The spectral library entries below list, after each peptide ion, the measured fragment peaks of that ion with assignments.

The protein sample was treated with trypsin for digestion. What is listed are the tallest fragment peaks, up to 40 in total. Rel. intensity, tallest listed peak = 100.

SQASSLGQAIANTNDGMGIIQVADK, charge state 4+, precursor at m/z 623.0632
(171.113) 8 "internal-LG"
(181.061) 11
(185.128) 8 "internal-AI"
(186.087) 21 "internal-GQ"
(216.098) 57 "b2"
(242.150) 26 "internal-IQ"
(262.140) 33 "y2"
(287.134) 22 "b3"
(299.170) 8 "internal-LGQ"
(333.177) 38 "y3"
(341.219) 8 "internal-IQV"
(374.167) 11 "b4"
(425.179) 8
(432.245) 40 "y4"
(443.188) 9 "b5-H2O"
(476.272) 10
(543.279) 26 "y5-NH3"
(556.273) 10 "b6-H2O"
(560.305) 43 "y5"
(574.282) 10 "b6"
(575.336) 10
(615.307) 8
(648.323) 9
(673.389) 100 "y6"
(700.327) 10
(759.362) 13 "b8"
(774.433) 12
(786.470) 12 "y7"
(796.380) 8
(813.397) 11
(830.402) 28 "b9"
(843.494) 67 "y8"
(888.474) 11
(943.476) 8 "b10"
(974.534) 10 "y9"
(1031.547) 17 "y10"
(1032.563) 8 "y10 isotope"
(1051.546) 7
(1052.540) 8
(1146.582) 9 "y11"
Estimated probability: 0.99

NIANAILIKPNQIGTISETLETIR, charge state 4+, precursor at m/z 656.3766
(183.113) 16
(186.087) 16 "internal-AN"
(187.144) 20 "internal-TI-CO"
(189.087) 5
(199.108) 5
(200.139) 100 "a2"
(212.103) 5 "internal-PN"
(215.139) 11 "internal-TI"
(227.103) 10
(228.134) 47 "b2"
(257.125) 23 "internal-ANA"
(288.203) 9 "y2"
(299.172) 24 "b3"
(314.136) 9
(340.161) 13 "internal-PNQ"
(370.207) 13 "internal-IANA"
(389.251) 27 "y3"
(467.223) 11 "b5-NH3"
(483.292) 11
(484.248) 18 "b5"
(518.293) 53 "y4"
(581.339) 15
(593.304) 5
(597.338) 9 "b6"
(631.378) 34 "y5"
(694.416) 13
(710.424) 5 "b7"
(721.396) 12
(732.426) 51 "y6"
(739.408) 10
(807.500) 5
(823.506) 5 "b8"
(861.471) 24 "y7"
(930.486) 13 "y8-H2O"
(948.500) 70 "y8"
(976.563) 5
(1061.591) 13 "y9"
(1081.600) 11
(1201.653) 5 "y11-H2O"
(1219.655) 12 "y11"
Estimated probability: 0.99